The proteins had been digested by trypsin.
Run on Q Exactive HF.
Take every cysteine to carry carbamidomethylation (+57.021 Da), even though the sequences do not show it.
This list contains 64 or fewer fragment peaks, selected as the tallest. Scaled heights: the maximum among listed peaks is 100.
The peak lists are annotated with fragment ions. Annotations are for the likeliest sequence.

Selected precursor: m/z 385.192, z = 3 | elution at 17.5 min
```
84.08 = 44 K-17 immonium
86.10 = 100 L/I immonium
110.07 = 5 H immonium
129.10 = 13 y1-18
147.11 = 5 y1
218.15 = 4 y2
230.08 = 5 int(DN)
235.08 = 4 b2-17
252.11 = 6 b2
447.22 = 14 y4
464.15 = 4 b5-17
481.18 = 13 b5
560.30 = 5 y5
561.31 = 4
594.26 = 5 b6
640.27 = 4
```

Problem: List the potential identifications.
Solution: NHGGDILDNAK (prob. 99%)